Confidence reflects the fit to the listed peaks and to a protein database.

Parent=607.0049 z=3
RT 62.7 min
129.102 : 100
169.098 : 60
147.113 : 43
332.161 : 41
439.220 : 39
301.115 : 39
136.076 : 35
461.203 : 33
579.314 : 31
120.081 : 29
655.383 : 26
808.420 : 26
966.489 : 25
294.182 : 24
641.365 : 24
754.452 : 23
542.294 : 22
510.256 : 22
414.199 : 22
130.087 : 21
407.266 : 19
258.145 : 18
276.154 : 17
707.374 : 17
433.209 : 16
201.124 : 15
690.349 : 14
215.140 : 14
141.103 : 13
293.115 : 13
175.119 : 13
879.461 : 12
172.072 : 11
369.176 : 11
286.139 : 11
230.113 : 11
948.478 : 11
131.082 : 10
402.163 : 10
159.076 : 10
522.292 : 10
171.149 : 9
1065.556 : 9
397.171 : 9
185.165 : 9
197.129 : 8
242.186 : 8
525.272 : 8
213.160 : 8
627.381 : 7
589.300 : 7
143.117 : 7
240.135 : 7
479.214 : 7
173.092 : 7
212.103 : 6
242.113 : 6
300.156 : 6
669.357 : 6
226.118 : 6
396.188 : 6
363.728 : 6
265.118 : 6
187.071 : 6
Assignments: 147.113 y1, 294.182 y2, 407.266 y3, 522.292 y4, 579.314 y5, 707.374 y6, 808.420 y7, 879.461 y8, 966.489 y9, 1065.556 y10, 242.186 b2, 542.294 b5, 655.383 b6, 754.452 b7, 129.102 y1-H2O, 130.087 y1-NH3, 690.349 y6-NH3, 948.478 y9-H2O, 525.272 b5-NH3, 627.381 a6, 240.135 internal-VSA-H2O, 258.145 internal-VSA, 286.139 internal-GDL, 300.156 internal-GEI, 301.115 internal-NGE, 402.163 internal-TQGD, 414.199 internal-NGEI, 433.209 internal-GDLF, 120.081 imm(F)
Candidate peptides:
1. IKNGEIVVSATQGDLFK | 99%
Theoretical neutral mass: 1817.9887 Da | Bonds covered: 13 of 16 | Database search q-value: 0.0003 | Protein: Membrane lipoprotein TmpC, putative (TDE_1950, Q73LB5) | Location: 341-357 | Measured neutral mass: 1817.993 Da

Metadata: The sample was prepared from Treponema denticola ATCC 35405. Sample conditions: strain: ATCC 35405. Proteins were cut into peptides with trypsin. Fragmentation was carried out by HCD, with Q Exactive as the instrument.